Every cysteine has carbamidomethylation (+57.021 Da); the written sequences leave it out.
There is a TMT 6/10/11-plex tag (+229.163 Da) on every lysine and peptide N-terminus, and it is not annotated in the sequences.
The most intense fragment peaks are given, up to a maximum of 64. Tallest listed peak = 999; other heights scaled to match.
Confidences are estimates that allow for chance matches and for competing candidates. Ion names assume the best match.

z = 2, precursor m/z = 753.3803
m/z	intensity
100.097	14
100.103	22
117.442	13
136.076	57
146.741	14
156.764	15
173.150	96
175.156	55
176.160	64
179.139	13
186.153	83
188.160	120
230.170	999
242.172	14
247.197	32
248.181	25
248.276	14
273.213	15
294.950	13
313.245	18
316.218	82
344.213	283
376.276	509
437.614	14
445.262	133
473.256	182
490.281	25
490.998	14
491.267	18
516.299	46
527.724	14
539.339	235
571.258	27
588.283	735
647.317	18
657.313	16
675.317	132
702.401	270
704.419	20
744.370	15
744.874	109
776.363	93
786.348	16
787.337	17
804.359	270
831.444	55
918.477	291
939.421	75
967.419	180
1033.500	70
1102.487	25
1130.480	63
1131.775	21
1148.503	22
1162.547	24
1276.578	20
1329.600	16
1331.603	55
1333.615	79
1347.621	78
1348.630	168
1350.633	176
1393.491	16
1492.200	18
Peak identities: y1 at 376.276; y2 at 539.339; y3 at 702.401; y4 at 831.444; y5 at 918.477; y6 at 1033.500; y7 at 1162.547; b1 at 344.213; b2 at 473.256; b3 at 588.283; b4 at 675.317; b5 at 804.359; b6 at 967.419; b7 at 1130.480; b3-NH3 at 571.258; b5-H2O at 786.348; b5-NH3 at 787.337; a1 at 316.218; a2 at 445.262; a4 at 647.317; a5 at 776.363; a6 at 939.421; a7 at 1102.487; precursor-H2O^2 at 744.370; precursor-NH3^2 at 744.874; imm. Y at 136.076; tag ion at 230.170
Possible identities:
  NEDSEYYK | 0.99
Molecular formula: C61[13C]8H102N12[15N]2O23
Monoisotopic mass: 1504.7451 Da
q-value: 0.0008
Source protein: Calsequestrin-2 (Casq2, O09161)
Location: 173-180
Species: Mus musculus
Precursor neutral mass: 1504.746 Da
Order taken from the database: none

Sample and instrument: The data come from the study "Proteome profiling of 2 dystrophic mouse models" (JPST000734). Species: Mus musculus. Recorded for this sample: strain: C57BL/6 background; material: tibialis anterior muscle; health: mixed: healthy and Duchenne muscular dystrophy models; time: 80 weeks of age; multiplexed genotypes: wild type, mdx, mdx52 (3 mice each); fraction: IEF fraction 25. The protease used was trypsin. Instrument and fragmentation method: Q Exactive, HCD.